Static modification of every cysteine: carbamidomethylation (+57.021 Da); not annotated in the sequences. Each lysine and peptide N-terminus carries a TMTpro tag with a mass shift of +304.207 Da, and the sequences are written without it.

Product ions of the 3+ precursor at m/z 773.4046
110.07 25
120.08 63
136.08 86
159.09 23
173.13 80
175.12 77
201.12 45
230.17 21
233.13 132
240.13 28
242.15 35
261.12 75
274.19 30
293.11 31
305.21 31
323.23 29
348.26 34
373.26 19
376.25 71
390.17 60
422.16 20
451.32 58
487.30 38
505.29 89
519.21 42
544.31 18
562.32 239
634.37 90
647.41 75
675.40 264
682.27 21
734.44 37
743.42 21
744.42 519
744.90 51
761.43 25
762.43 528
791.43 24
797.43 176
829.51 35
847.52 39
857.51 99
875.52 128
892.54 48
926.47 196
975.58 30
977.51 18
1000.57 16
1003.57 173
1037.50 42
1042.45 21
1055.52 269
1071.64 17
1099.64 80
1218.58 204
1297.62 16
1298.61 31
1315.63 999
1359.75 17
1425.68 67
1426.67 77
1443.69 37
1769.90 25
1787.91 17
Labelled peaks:
- immonium F, 120.08
- immonium Y, 136.08
- int(LS-CO), 173.13
- y_1, 175.12
- int(LS), 201.12
- int(PY-CO), 233.13
- int(LQ), 242.15
- int(PY), 261.12
- y_2, 274.19
- int(YE), 293.11
- whole tag, 305.21
- a_1, 348.26
- y_3, 373.26
- b_1, 376.25
- int(PYE), 390.17
- int(YEE), 422.16
- y_4, 487.30
- b_2, 505.29
- int(PYEE), 519.21
- b_3-H2O, 544.31
- b_3, 562.32
- y_5, 634.37
- a_4, 647.41
- b_4, 675.40
- int(PYEEY), 682.27
- a_5, 734.44
- b_5-H2O, 744.42
- b_5, 762.43
- y_6, 797.43
- a_6, 847.52
- b_6-H2O, 857.51
- b_6, 875.52
- y_7, 926.47
- a_7, 975.58
- b_7, 1003.57
- y_8-H2O, 1037.50
- y_8, 1055.52
- y_9, 1218.58
- y_10-H2O, 1297.62
- y_10-NH3, 1298.61
- y_10, 1315.63
- y_11-H2O, 1425.68
- y_11-NH3, 1426.67
- y_11, 1443.69
Sequence: AEGLSLQPYEEYFNVVR - almost certain
Monoisotopic mass: 2317.1915 Da | Order taken from the database: none

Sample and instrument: The sample was taken from Rattus norvegicus. Recorded for this sample: material: hippocampus; time: aged (70 weeks old at start); tmt mix: ethanol gavage and water gavage rats; fraction: 1. The proteins underwent trypsin digestion. Which instrument? Q Exactive HF.